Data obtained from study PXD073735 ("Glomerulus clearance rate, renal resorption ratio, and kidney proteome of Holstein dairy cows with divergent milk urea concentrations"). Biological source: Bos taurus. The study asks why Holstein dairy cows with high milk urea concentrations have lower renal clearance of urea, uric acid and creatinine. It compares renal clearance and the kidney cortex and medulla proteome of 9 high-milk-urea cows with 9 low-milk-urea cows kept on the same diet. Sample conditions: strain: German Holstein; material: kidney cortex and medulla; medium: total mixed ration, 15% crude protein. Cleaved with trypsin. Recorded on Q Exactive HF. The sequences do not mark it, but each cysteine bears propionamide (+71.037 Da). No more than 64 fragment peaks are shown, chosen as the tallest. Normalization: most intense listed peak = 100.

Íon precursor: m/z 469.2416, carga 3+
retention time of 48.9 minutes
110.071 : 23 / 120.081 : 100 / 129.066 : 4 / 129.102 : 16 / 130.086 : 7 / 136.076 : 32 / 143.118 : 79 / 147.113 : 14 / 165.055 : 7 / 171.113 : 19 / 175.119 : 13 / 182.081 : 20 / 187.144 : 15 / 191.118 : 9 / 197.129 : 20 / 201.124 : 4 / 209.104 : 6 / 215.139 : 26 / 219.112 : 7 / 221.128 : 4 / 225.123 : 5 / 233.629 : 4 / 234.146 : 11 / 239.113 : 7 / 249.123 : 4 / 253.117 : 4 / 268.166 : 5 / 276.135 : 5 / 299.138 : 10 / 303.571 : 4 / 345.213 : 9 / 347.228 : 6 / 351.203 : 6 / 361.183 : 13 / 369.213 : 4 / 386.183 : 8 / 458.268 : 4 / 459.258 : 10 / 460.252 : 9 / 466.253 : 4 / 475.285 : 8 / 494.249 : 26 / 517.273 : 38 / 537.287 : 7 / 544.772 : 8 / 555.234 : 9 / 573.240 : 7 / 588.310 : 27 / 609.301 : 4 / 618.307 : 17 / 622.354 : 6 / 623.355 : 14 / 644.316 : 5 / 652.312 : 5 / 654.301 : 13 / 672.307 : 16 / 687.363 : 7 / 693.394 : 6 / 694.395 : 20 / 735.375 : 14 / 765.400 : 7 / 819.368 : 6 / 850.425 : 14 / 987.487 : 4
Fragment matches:
y1+ +K 147.113
y3+ +PT 345.213
y4+ +N 459.258
y6+ +ID 687.363
y7+ +Y 850.425
y8+ +H 987.487
y8++ 494.249
y9++ +T 544.772
y10++ +F 618.307
b2+ +GL 171.113
y1-H2O+ 129.102
y1-NH3+ 130.086
y4-H2O++ 221.128
y10-H2O++ 609.301
a2+ 143.118
internal-TH 239.113
internal-FT 249.123
internal-FTH 386.183
imm H 110.071
imm F 120.081
imm Y 136.076
Interpretation: GLFTHYIDNPTK [0.99]
Formula: C65H96N16O19 | Intensity explained: 49% | Protein match: medium-chain acyl-CoA ligase (ACSM3, F1MES1) | Precursor neutral mass: 1404.703 Da | Order not fixed by the main ion series: G1-L2, I7-D8, P10-T11